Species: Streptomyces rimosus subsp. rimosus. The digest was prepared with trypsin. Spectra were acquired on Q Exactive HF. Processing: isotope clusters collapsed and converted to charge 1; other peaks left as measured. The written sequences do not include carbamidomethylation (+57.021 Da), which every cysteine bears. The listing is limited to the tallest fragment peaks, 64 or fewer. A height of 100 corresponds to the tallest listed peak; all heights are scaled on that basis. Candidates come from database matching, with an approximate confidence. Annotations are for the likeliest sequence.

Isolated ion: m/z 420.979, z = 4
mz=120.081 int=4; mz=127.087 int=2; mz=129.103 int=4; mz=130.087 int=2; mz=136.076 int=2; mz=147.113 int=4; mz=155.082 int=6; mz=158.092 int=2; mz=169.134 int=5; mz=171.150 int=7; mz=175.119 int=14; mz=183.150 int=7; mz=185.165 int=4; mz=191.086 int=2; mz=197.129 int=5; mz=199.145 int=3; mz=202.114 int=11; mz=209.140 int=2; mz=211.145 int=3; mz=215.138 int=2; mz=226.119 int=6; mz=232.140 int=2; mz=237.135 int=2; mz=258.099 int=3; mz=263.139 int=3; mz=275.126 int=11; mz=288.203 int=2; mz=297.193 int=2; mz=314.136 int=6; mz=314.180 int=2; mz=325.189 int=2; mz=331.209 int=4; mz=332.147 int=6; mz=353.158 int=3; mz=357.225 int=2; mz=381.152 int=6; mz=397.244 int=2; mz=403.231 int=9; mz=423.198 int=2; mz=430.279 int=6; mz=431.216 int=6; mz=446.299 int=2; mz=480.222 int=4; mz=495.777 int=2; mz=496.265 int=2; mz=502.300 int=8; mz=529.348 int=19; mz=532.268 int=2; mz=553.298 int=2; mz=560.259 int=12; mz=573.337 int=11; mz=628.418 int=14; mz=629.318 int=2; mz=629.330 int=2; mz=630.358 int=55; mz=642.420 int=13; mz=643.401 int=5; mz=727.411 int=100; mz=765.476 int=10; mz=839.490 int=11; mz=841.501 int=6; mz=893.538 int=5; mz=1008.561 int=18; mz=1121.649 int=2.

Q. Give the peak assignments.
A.
158.092	y1-NH3+
175.119	y1+
232.140	y2+
275.126	b2+
314.136	b3-H2O+
314.180	y3-NH3+
331.209	y3+
332.147	b3+
381.152	internal-N(deam)GAH
423.198	b8++
430.279	y4+
431.216	b4+
529.348	y5+
532.268	a5+
560.259	b5+
628.418	y6+
765.476	y7+
893.538	y9+
1008.561	y10+
1121.649	y11+

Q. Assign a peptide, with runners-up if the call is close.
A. HHGVEIN(deam)GAHVVVVGR, probability 0.99